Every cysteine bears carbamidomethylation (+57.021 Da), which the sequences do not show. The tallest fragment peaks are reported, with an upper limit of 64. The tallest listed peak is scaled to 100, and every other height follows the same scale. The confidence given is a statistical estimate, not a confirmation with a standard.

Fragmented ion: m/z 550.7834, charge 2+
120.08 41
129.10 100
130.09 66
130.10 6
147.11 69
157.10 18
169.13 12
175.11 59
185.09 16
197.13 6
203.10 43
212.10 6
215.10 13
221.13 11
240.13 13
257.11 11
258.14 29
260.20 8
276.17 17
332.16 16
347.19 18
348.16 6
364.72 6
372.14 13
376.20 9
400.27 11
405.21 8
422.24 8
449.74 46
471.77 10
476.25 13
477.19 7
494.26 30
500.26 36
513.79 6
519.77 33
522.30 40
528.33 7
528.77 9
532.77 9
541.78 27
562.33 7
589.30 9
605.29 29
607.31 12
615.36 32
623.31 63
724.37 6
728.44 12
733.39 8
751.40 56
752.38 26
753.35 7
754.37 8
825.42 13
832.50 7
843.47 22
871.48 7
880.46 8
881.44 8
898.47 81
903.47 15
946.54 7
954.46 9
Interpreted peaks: 147.11 -> y1 | 347.19 -> y3 | 494.26 -> y4 | 623.31 -> y5 | 751.40 -> y6 | 376.20 -> y6++ | 898.47 -> y7 | 449.74 -> y7++ | 500.26 -> y8++ | 203.10 -> b2 | 607.31 -> b5 | 754.37 -> b6 | 825.42 -> b7 | 954.46 -> b8 | 129.10 -> y1-H2O | 130.09 -> y1-NH3 | 258.14 -> y2-H2O | 476.25 -> y4-H2O | 605.29 -> y5-H2O | 733.39 -> y6-H2O | 880.46 -> y7-H2O | 881.44 -> y7-NH3 | 185.09 -> b2-H2O | 332.16 -> b3-H2O | 589.30 -> b5-H2O | 175.11 -> a2 | 541.78 -> precursor-H2O++ | 276.17 -> FK internal | 348.16 -> EFA internal | 405.21 -> FKE internal | 120.08 -> immonium F
Sequences that fit: {"TTFKEFAEK": "99%"}
Monoisotopic mass: 1099.5550 Da
Error: -2.5 ppm
Bond coverage: 8 of 8
Measured neutral mass: 1099.552 Da
Order taken from the database: none

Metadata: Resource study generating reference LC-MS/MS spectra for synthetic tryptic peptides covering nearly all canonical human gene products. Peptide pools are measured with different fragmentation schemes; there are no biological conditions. The sample: run type: standard. Fragment ions were generated by HCD. No biological sample was used; the peptides were synthesised.